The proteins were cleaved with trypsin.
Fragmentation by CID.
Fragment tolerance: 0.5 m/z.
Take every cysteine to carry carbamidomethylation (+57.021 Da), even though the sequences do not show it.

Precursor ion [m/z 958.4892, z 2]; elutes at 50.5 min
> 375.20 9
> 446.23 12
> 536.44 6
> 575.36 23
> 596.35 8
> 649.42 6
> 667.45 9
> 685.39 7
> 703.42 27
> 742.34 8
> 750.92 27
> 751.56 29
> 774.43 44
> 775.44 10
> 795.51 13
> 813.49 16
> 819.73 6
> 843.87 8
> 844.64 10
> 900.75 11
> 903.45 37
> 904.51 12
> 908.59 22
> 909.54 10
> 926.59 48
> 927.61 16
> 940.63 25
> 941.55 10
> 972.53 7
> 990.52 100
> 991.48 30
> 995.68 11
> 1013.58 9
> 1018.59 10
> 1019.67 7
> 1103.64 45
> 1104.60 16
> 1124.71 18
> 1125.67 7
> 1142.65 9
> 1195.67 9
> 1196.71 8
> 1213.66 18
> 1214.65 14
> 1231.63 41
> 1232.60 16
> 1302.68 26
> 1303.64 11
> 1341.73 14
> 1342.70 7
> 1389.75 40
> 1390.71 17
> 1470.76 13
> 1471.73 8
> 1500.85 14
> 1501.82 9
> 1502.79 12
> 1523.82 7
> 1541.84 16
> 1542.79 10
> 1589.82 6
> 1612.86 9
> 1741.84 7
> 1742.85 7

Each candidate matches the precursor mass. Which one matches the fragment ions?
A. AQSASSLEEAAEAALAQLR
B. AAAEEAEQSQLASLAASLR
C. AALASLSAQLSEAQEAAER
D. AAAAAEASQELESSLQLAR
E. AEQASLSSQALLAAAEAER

The answer is C.

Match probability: 0.99
Fragment ions:
375.20 y3
446.23 y4
575.36 y5
596.35 b7-H2O
667.45 b8-H2O
703.42 y6
774.43 y7
775.44 y7+i
795.51 b9-H2O or y15(2+)
813.49 b9
903.45 y8
904.51 y8+i
908.59 b10-H2O
926.59 b10
927.61 b10+i
972.53 y9-H2O
990.52 y9
991.48 y9+i
995.68 b11-H2O
1013.58 b11
1103.64 y10
1104.60 y10+i
1124.71 b12-H2O
1142.65 b12
1195.67 b13-H2O
1213.66 b13
1231.63 y11
1232.60 y11+i
1302.68 y12
1303.64 y12+i
1341.73 b14
1342.70 b14+i
1389.75 y13
1390.71 y13+i
1470.76 b15
1471.73 b15+i
1502.79 y14
1523.82 b16-H2O
1541.84 b16
1542.79 b16+i
1589.82 y15
1612.86 b17
1741.84 b18
1742.85 b18+i